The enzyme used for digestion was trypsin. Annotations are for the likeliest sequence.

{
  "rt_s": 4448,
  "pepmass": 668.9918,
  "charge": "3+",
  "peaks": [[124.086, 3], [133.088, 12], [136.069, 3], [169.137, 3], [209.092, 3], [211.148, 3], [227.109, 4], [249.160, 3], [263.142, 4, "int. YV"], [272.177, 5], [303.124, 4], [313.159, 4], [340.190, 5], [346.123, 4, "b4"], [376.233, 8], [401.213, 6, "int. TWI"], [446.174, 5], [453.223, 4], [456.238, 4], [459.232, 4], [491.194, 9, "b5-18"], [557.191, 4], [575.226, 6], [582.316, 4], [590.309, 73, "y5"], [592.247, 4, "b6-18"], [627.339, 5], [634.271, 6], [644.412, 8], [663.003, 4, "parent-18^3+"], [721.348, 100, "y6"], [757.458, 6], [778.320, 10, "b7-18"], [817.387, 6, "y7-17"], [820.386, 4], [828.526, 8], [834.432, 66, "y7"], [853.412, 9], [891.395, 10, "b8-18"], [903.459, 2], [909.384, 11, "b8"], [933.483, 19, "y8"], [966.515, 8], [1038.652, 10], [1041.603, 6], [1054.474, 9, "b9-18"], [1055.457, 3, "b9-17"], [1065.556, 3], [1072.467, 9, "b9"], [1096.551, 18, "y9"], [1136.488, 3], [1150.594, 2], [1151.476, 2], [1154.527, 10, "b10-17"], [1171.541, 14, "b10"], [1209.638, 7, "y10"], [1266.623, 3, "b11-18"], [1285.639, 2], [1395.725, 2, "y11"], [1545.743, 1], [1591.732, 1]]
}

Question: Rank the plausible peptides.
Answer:
* GSNSYTWIYVLMGNMLR, probability 0.99

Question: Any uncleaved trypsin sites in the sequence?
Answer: There are none.